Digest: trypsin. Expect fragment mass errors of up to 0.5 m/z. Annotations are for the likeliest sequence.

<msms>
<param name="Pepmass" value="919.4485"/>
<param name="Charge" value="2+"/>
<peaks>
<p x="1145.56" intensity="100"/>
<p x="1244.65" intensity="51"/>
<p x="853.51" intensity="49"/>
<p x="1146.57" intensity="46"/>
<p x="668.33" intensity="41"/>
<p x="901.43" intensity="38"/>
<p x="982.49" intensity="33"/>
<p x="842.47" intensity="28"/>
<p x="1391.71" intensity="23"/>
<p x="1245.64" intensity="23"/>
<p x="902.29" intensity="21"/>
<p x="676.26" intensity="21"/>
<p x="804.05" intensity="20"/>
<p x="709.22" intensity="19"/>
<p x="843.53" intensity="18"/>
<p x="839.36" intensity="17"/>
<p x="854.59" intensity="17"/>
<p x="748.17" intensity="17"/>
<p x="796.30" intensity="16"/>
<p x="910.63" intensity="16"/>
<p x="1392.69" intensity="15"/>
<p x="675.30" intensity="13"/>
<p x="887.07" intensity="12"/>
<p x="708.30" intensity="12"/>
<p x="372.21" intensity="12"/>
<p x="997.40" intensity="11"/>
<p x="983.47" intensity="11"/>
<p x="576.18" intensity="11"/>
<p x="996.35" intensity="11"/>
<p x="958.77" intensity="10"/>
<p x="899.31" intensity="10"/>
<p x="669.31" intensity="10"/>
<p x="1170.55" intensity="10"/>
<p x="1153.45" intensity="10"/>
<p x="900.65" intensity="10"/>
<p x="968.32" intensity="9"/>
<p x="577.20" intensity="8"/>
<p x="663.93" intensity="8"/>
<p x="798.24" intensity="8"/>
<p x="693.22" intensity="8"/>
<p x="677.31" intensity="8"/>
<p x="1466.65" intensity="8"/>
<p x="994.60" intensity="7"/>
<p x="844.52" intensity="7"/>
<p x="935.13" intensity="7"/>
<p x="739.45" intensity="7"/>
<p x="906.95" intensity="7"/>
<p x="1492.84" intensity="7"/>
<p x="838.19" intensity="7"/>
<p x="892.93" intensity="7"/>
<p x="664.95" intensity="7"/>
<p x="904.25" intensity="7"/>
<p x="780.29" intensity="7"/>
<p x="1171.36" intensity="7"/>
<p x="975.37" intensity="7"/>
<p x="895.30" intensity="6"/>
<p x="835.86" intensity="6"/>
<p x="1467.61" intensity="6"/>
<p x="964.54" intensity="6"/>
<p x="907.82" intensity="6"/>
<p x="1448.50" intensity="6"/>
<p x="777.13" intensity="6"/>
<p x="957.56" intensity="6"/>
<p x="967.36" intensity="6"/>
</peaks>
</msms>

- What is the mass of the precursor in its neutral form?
  M = (m/z − 1.00728) × 2 = 1836.882 Da.

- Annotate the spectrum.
  372.21 y3, 668.33 y7, 739.45 y8, 796.30 y9, 853.51 y10, 982.49 y11, 1145.56 y12, 1244.65 y13, 1391.71 y14, 1492.84 y15, 804.05 y16 2+, 693.22 b6, 1170.55 b11, 1466.65 b15, 964.54 y11-H2O, 576.18 b5-H2O, 675.30 b6-H2O, 676.26 b6-NH3, 838.19 b7-H2O, 967.36 b8-H2O, 968.32 b8-NH3, 1153.45 b11-NH3, 1448.50 b15-H2O, 839.36 b7-NH3 or y17 2+, 910.63 prec-H2O 2+, 669.31 y7 M+1, 677.31 b6-NH3 M+1, 854.59 y10 M+1, 983.47 y11 M+1, 1146.57 y12 M+1, 1171.36 b11 M+1, 1245.64 y13 M+1, 1392.69 y14 M+1, 1467.61 b15 M+1

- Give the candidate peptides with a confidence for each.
  - C[Carbamidomethyl]ANTFVYEGGAPAGAPKK (almost certain, 99%)

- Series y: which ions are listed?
  y3, y7, y8, y9, y10, y11, y12, y13, y14, y15 and y16.